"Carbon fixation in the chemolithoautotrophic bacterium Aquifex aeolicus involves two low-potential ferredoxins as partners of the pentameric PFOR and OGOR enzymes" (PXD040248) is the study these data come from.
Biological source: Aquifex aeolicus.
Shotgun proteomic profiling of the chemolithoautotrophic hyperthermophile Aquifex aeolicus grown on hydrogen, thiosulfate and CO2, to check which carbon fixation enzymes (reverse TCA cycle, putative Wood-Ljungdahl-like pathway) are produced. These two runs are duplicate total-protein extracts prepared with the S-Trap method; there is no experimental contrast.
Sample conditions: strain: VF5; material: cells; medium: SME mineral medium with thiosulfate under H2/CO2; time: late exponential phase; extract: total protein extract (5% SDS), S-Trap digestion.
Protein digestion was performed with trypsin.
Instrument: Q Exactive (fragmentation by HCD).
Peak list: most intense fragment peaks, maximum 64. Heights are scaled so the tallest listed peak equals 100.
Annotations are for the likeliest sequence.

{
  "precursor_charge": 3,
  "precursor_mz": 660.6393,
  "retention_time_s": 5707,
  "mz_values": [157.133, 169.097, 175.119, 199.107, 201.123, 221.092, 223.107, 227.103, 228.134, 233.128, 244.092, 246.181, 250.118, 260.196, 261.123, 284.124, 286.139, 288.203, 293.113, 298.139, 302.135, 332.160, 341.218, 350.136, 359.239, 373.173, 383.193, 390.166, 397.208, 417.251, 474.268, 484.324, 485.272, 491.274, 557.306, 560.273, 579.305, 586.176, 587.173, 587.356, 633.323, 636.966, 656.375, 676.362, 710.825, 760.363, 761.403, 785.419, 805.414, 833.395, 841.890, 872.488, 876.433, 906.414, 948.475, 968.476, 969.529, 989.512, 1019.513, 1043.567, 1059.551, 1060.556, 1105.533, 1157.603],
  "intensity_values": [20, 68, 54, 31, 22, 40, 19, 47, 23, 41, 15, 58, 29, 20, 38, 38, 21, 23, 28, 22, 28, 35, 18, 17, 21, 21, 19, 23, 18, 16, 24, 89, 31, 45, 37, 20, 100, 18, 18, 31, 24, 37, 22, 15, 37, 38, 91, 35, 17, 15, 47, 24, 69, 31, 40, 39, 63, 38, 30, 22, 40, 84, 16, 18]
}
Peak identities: 246.181 y2, 676.362 y6, 805.414 y7, 968.476 y8, 1105.533 y9, 710.825 y12²⁺, 760.363 y13²⁺, 841.890 y14²⁺, 906.414 y15²⁺, 169.097 b2, 298.139 b3, 560.273 b5
Rank 1: APEYVGEEHYEVAMEVK
Assignment confidence: 99%
Molecular formula: C88H130N20O30S | Monoisotopic mass: 1978.8982 Da | Error: -1.1 ppm | Intensity explained: 19% | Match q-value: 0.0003 | Peptide ends: one end was not made by the enzyme | Order not fixed by the main ion series: A1-P2, G6-E8, V12-E15, V16-K17